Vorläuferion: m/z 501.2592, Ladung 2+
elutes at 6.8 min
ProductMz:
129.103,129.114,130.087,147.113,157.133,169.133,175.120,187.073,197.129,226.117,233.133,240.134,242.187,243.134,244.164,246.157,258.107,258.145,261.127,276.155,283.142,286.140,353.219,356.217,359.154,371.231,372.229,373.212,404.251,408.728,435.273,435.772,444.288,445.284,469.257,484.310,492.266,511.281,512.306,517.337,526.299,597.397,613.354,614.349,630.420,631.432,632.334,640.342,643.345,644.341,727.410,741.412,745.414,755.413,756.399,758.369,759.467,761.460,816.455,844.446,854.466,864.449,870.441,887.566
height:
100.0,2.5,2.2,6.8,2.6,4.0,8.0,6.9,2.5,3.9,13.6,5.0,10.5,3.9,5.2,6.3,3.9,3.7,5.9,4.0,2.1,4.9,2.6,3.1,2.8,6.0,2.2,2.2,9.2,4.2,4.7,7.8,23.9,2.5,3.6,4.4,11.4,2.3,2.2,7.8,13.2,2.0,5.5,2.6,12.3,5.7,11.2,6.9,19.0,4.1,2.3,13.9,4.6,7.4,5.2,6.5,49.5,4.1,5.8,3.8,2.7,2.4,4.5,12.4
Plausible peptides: {"M(+15.99)LTNPGGAPK": "90%"}
Bonds covered: 6 of 9; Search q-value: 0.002; Organism: Acididesulfobacillus acetoxydans
Peak labels: y(1)-H2O (129.10), y(1)-NH3 (130.09), y(1) (147.11), b(2)-CH4SO (197.13), a(2) (233.13), y(2) (244.16), b(2) (261.13), y(4) (372.23), prec-CH4SO²⁺ (469.26), y(6) (526.30), y(7) (640.34)

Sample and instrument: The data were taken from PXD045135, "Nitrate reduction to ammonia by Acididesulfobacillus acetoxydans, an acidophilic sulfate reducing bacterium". Sample source (organism): Acididesulfobacillus acetoxydans. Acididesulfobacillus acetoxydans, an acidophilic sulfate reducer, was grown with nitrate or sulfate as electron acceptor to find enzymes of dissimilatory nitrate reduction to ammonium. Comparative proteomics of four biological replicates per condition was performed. Sample conditions: strain: DSM 29876; material: cells; medium: anoxic basal medium with glycerol and yeast extract; time: mid-exponential phase; treatment: sulfate as electron acceptor (20 mM sulfate). Protease used: trypsin. Instrument: Orbitrap Exploris 480; fragmentation: HCD.